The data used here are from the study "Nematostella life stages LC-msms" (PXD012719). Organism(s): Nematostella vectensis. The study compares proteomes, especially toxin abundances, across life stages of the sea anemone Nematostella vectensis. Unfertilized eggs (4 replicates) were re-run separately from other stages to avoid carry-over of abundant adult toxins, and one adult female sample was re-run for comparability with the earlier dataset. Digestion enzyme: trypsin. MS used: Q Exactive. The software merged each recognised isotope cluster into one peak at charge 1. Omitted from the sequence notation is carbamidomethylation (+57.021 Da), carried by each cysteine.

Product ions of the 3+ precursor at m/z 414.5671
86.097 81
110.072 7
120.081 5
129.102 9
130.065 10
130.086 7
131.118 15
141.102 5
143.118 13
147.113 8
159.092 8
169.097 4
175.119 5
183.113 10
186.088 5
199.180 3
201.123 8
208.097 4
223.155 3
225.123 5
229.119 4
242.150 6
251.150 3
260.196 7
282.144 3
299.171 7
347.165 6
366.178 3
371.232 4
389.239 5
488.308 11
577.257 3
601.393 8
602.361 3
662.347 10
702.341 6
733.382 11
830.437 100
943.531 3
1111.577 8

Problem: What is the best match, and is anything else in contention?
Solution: LQGLPAMRPMK
Estimated confidence: 0.99

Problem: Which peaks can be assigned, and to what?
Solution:
86.097,Imm-L/I
129.102,y1-H2O
130.086,y1-NH3
141.102,int. PA-CO
147.113,y1
169.097,int. PA
186.088,int. QG
225.123,b2-NH3
242.150,b2
282.144,b3-NH3
299.171,b3
662.347,y5
733.382,y6
830.437,y7
1111.577,y10-NH3

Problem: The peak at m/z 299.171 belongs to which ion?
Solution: m/z 299.171 is due to b3, that is, the first 3 residues (LQG), charge 1+.

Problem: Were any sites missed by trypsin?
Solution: No site was missed.

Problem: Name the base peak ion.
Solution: Peak at m/z 830.437, assigned y7: the last 7 residues (PAMRPMK), charge 1+.